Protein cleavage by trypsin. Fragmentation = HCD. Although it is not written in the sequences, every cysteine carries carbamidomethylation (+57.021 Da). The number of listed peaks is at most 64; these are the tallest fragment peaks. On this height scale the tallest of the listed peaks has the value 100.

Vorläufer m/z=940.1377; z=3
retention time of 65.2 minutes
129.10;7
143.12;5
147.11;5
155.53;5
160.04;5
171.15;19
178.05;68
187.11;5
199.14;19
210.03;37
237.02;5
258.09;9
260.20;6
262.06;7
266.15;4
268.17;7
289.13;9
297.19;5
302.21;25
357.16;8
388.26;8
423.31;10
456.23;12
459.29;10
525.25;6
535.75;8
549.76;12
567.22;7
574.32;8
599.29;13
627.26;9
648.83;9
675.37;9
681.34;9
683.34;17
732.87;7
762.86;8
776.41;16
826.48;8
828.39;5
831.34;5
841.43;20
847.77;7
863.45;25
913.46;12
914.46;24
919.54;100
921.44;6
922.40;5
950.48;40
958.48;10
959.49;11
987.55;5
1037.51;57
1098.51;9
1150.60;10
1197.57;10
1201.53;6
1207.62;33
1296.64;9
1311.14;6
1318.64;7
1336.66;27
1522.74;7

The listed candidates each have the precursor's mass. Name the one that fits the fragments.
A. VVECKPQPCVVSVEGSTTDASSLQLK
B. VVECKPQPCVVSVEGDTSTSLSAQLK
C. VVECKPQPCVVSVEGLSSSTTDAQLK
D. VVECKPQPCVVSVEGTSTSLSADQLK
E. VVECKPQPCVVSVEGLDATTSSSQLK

The answer is C. Matched ions (b and y): 15 for A, 16 for B, 21 for C, 16 for D and 16 for E.

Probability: 0.99
Labelled peaks:
| m/z | ion |
|---|---|
| 129.10 | y1-18 |
| 147.11 | y1 |
| 171.15 | a2 |
| 187.11 | internal VS |
| 199.14 | b2 |
| 258.09 | internal PC |
| 260.20 | y2 |
| 289.13 | internal CK |
| 357.16 | internal PCV |
| 388.26 | y3 |
| 456.23 | internal PCVV |
| 459.29 | y4 |
| 549.76 | b9^2+ |
| 574.32 | y5 |
| 599.29 | b10^2+ |
| 648.83 | b11^2+ |
| 675.37 | y6 |
| 681.34 | internal PQPCVV |
| 683.34 | b12-18^2+ |
| 732.87 | b13-18^2+ |
| 776.41 | y7 |
| 841.43 | b7 |
| 863.45 | y8 |
| 921.44 | b8-17 |
| 950.48 | y9 |
| 1037.51 | y10 |
| 1098.51 | b9 |
| 1150.60 | y11 |
| 1197.57 | b10 |
| 1207.62 | y12 |
| 1296.64 | b11 |
| 1318.64 | y13-18 |
| 1336.66 | y13 |